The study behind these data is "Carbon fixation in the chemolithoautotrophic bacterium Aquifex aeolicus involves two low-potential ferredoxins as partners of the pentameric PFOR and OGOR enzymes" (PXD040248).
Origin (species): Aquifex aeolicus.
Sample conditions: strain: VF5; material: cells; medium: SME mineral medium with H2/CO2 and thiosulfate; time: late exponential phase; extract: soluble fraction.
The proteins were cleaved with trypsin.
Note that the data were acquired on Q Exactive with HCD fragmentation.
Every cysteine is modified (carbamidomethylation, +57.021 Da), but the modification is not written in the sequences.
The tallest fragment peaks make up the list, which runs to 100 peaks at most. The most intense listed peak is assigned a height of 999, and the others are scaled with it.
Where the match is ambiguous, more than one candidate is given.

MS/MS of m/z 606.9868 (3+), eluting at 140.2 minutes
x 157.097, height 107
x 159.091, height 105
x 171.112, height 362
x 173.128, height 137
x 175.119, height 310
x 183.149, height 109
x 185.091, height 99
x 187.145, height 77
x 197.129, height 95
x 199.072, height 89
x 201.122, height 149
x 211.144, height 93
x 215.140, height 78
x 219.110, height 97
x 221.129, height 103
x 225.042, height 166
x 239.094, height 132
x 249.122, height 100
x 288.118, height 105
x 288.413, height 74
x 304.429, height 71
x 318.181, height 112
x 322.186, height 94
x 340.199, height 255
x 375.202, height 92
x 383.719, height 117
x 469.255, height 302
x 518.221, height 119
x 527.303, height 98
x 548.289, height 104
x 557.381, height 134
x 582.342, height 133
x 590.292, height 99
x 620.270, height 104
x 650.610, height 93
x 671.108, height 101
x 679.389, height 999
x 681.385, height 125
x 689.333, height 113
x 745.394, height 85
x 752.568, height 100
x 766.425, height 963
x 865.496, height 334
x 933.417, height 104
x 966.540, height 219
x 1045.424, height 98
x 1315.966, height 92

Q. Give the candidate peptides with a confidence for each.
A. VAFTTDAFTVSPIFFR
Confidence in the match: very high
Lower-ranked matches: n/a

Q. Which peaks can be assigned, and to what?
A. 679.389: y5, 766.425: y6, 171.112: b2, 865.496: y7, 175.119: y1, 469.255: y3, 340.199: y5++, 966.540: y8, 201.122: internal-TV, 173.128: internal-TV-CO, 582.342: y4, 383.719: y6++, 318.181: b3, 183.149: internal-PI-CO, 157.097: internal-SP-CO, 288.118: internal-TDA, 221.129: internal-FT-CO, 249.122: internal-FT, 185.091: internal-SP, 219.110: internal-AF, 322.186: y2, 211.144: internal-PI, 375.202: y6-NH3++

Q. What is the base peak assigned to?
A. The ion at m/z 679.389 is y5, corresponding to the last 5 residues (PIFFR), charge 1+.

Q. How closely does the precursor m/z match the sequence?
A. Theoretical m/z = 606.9857, thus error = +1.8 ppm.

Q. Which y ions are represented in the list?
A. y1, y2, y3, y4, y5, y6, y7 and y8.